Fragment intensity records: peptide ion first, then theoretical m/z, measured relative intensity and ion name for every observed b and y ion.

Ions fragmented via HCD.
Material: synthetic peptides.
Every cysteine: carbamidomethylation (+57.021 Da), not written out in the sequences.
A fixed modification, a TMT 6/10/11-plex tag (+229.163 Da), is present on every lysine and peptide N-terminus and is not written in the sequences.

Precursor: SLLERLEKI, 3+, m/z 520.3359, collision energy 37
#1 132.102 14 <y1>
#2 317.202 28 <b1>
#3 414.761 70 <b5^2+>
#4 430.286 67 <b2>
#5 444.297 79 <y5^2+>
#6 489.360 96 <y2>
#7 535.824 45 <b7^2+>
#8 543.370 100 <b3>
#9 565.361 14 <y7^2+>
#10 618.402 80 <y3>
#11 621.903 36 <y8^2+>
#12 672.413 64 <b4>
#13 731.486 72 <y4>

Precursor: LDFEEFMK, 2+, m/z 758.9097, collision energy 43
#1 343.254 37 <b1>
#2 376.276 53 <y1>
#3 458.281 100 <b2>
#4 507.316 28 <y2>
#5 605.350 21 <b3>
#6 654.385 24 <y3>
#7 734.392 40 <b4>
#8 783.427 12 <y4>
#9 863.435 44 <b5>
#10 912.470 8 <y5>
#11 1010.503 14 <b6>
#12 1059.538 9 <y6>
#13 1141.544 4 <b7>
#14 1174.565 7 <y7>

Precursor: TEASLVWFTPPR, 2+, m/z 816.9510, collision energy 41
#1 175.119 75 <y1>
#2 272.172 11 <y2>
#3 331.218 30 <b1>
#4 369.224 57 <y3>
#5 460.260 39 <b2>
#6 470.272 10 <y4>
#7 531.298 29 <b3>
#8 617.341 12 <y5>
#9 618.330 68 <b4>
#10 731.414 90 <b5>
#11 803.420 12 <y6>
#12 830.482 100 <b6>
#13 902.488 9 <y7>
#14 1015.572 7 <y8>
#15 1016.561 20 <b7>
#16 1102.604 10 <y9>
#17 1163.630 6 <b8>
#18 1173.641 17 <y10>
#19 1302.684 15 <y11>
#20 1458.783 5 <b11>

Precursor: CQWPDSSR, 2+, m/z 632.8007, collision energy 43
#1 175.119 43 <y1>
#2 262.151 7 <y2>
#3 349.183 100 <y3>
#4 390.201 39 <b1>
#5 464.210 4 <y4>
#6 518.259 58 <b2>
#7 561.263 20 <y5>
#8 704.339 24 <b3>
#9 747.342 8 <y6>
#10 875.401 5 <y7>
#11 916.418 13 <b5>
#12 1003.451 1 <b6>

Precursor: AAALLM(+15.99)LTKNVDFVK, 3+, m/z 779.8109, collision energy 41
#1 301.207 55 <b1>
#2 372.244 60 <b2>
#3 376.276 77 <y1>
#4 443.282 94 <b3>
#5 475.344 22 <y2>
#6 556.366 100 <b4>
#7 622.413 80 <y3>
#8 654.408 30 <y7^2+>
#9 669.450 58 <b5>
#10 694.441 2 <b9^2+>
#11 704.932 13 <y8^2+>
#12 737.440 32 <y4>
#13 751.462 3 <b10^2+>
#14 761.474 12 <y9^2+>
#15 816.485 7 <b6>
#16 836.508 14 <y5>
#17 858.510 5 <b12^2+>
#18 929.569 2 <b7>
#19 932.044 2 <b13^2+>
#20 950.551 24 <y6>
#21 1307.809 7 <y7>
#22 1408.856 5 <y8>
#23 1521.940 3 <y9>
#24 1962.150 2 <b14>

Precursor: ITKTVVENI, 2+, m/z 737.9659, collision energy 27
#1 132.102 1 <y1>
#2 246.145 7 <y2>
#3 343.254 17 <b1>
#4 375.187 4 <y3>
#5 444.302 4 <b2>
#6 451.807 9 <b4^2+>
#7 474.256 3 <y4>
#8 501.342 45 <b5^2+>
#9 550.876 68 <b6^2+>
#10 615.397 98 <b7^2+>
#11 672.419 100 <b8^2+>
#12 801.560 3 <b3>
#13 902.608 2 <b4>
#14 1001.676 6 <b5>
#15 1031.630 3 <y7>
#16 1132.677 13 <y8>
#17 1229.787 5 <b7>

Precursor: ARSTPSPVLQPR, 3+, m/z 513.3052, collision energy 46
#1 175.119 46 <y1>
#2 229.158 44 <b2^2+>
#3 272.172 59 <y2>
#4 272.674 7 <b3^2+>
#5 301.207 17 <b1>
#6 323.198 14 <b4^2+>
#7 355.221 8 <y6^2+>
#8 400.230 26 <y3>
#9 415.240 50 <b6^2+>
#10 457.308 6 <b2>
#11 463.766 21 <b7^2+>
#12 513.301 100 <b8^2+>
#13 544.340 4 <b3>
#14 569.843 5 <b9^2+>
#15 612.383 47 <y5>
#16 645.388 8 <b4>
#17 709.436 79 <y6>
#18 796.468 28 <y7>
#19 829.473 16 <b6>
#20 893.520 34 <y8>
#21 926.526 3 <b7>
#22 994.568 4 <y9>
#23 1025.594 6 <b8>
#24 1081.600 9 <y10>

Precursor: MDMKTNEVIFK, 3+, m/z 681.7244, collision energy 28
#1 376.276 25 <y1>
#2 476.238 50 <b2>
#3 523.344 50 <y2>
#4 636.428 50 <y3>
#5 654.838 100 <b7^2+>
#6 704.372 75 <b8^2+>
#7 760.914 50 <b9^2+>
#8 784.468 50 <y9^2+>

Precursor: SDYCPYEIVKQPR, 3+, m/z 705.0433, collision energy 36
#1 175.119 20 <y1>
#2 272.172 27 <y2>
#3 317.202 13 <b1>
#4 379.248 7 <y4^2+>
#5 400.230 13 <y3>
#6 428.782 6 <y5^2+>
#7 432.229 84 <b2>
#8 485.324 38 <y6^2+>
#9 549.845 6 <y7^2+>
#10 595.292 45 <b3>
#11 631.377 2 <y8^2+>
#12 679.903 41 <y9^2+>
#13 755.323 100 <b4>
#14 757.488 21 <y4>
#15 759.919 13 <y10^2+>
#16 841.450 28 <y11^2+>
#17 852.376 3 <b5>
#18 856.557 25 <y5>
#19 857.450 12 <b10^2+>
#20 898.964 8 <y12^2+>
#21 921.479 11 <b11^2+>
#22 969.641 18 <y6>
#23 970.005 19 <b12^2+>
#24 1015.439 13 <b6>
#25 1098.683 19 <y7>
#26 1144.482 31 <b7>
#27 1257.566 9 <b8>
#28 1261.747 8 <y8>
#29 1356.634 4 <b9>
#30 1358.799 35 <y9>
#31 1518.830 5 <y10>

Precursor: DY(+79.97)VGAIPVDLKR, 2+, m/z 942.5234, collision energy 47
#1 175.119 45 <y1>
#2 345.197 100 <b1>
#3 478.808 2 <y6^2+>
#4 532.377 6 <y2>
#5 588.227 30 <b2>
#6 645.461 34 <y3>
#7 687.295 11 <b3>
#8 744.317 29 <b4>
#9 760.488 4 <y4>
#10 815.354 20 <b5>
#11 928.438 3 <b6>
#12 956.609 9 <y6>
#13 1069.693 1 <y7>
#14 1140.730 1 <y8>
#15 1197.752 2 <y9>

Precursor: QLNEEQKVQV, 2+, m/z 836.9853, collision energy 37
#1 246.145 3 <y2>
#2 358.229 100 <b1>
#3 471.313 35 <b2>
#4 585.356 23 <b3>
#5 664.882 91 <b7^2+>
#6 702.471 22 <y4>
#7 714.398 79 <b4>
#8 778.446 47 <b9^2+>
#9 830.530 18 <y5>
#10 843.441 28 <b5>
#11 959.572 12 <y6>
#12 971.500 23 <b6>
#13 1088.615 8 <y7>
#14 1202.658 16 <y8>
#15 1315.742 15 <y9>
#16 1328.757 3 <b7>

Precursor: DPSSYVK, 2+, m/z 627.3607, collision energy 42
#1 345.197 100 <b1>
#2 376.276 40 <y1>
#3 442.250 2 <b2>
#4 475.344 19 <y2>
#5 529.282 6 <b3>
#6 616.314 12 <b4>
#7 638.407 9 <y3>
#8 725.440 10 <y4>
#9 779.377 14 <b5>
#10 812.472 7 <y5>
#11 878.446 6 <b6>
#12 909.524 42 <y6>

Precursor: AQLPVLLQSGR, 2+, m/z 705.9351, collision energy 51
#1 175.119 24 <y1>
#2 232.140 7 <y2>
#3 301.207 81 <b1>
#4 319.172 7 <y3>
#5 429.266 100 <b2>
#6 447.231 4 <y4>
#7 542.350 67 <b3>
#8 560.315 4 <y5>
#9 639.403 10 <b4>
#10 673.399 4 <y6>
#11 738.471 16 <b5>
#12 772.468 1 <y7>
#13 851.555 3 <b6>
#14 869.520 6 <y8>
#15 982.604 1 <y9>